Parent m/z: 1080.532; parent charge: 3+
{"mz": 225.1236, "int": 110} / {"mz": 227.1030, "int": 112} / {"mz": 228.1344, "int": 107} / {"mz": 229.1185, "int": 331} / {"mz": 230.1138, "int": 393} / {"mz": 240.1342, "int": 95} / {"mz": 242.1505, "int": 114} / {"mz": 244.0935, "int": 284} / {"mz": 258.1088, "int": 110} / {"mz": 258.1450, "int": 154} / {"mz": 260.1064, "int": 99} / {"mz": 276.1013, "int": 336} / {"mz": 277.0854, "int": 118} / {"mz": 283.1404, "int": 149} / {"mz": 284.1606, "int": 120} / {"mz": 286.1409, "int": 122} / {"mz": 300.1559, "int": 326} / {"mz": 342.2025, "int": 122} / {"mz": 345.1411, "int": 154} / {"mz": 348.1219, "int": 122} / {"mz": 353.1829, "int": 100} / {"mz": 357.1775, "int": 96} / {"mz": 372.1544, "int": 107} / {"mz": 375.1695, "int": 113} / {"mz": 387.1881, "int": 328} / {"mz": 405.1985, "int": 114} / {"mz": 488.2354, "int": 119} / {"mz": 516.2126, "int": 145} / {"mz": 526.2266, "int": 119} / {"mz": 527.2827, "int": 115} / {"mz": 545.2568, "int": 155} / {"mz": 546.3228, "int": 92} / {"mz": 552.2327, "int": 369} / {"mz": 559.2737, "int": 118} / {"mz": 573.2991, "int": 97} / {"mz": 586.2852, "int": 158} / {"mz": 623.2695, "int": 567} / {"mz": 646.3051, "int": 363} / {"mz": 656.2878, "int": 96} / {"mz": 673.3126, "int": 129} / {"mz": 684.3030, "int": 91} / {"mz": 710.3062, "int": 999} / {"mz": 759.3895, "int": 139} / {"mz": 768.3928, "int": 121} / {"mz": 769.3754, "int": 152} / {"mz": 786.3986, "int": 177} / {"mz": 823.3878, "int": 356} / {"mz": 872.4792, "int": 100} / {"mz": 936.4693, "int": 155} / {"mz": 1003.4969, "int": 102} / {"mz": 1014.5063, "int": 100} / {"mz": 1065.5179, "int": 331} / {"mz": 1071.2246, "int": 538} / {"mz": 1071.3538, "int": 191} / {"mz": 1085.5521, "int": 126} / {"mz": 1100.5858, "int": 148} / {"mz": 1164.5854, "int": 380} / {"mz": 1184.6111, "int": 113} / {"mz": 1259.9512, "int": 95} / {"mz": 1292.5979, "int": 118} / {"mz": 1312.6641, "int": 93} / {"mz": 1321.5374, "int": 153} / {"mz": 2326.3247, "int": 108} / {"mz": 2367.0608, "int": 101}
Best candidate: SITNEQILDAVAEMSVM[Oxidation]QVVELISAM[Oxidation]EEK - favoured; or SITNEQILDAVAEM[Oxidation]SVMQVVELISAM[Oxidation]EEK - outside chance
The fragments leave the site open.
From protein: Large ribosomal subunit protein bL12 (rplL, A0A191W0Z4)
Position in protein: 2-30
Measured neutral mass: 3238.574 Da
Ions assigned (top candidate):
405.20  y3 +EEK
552.23  y4 +M[Oxidation]
623.27  y5 +A
710.31  y6 +S
823.39  y7 +I
936.47  y8 +L
1065.52  y9 +E
1164.59  y10 +V
545.26  b5
673.31  b6 +Q
786.40  b7 +I
1014.51  b9 +LD
1085.55  b10 +A
1184.61  b11 +V
258.15  y2-H2O
387.19  y3-H2O
488.24  y4-CH4SO
559.27  y5-CH4SO
646.31  y6-CH4SO
759.39  y7-CH4SO
1100.59  y10-CH4SO
284.16  b3-H2O
656.29  b6-NH3
768.39  b7-H2O
769.38  b7-NH3
228.13  internal QV
229.12  internal LD
230.11  internal EQ-CO
242.15  internal QI
244.09  internal NE
258.11  internal EQ
276.10  internal M[Oxidation]Q
277.09  internal M[Oxidation]E
286.14  internal DAV
300.16  internal LDA
342.20  internal ILD
345.14  internal TNE
348.12  internal EMS
357.18  internal DAVA
372.15  internal NEQ
375.17  internal VM[Oxidation]Q

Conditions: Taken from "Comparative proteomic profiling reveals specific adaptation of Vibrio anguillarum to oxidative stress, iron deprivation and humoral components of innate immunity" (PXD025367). Species sampled: Vibrio anguillarum. Protein digestion was performed with trypsin. Spectra were recorded on Q Exactive using HCD fragmentation.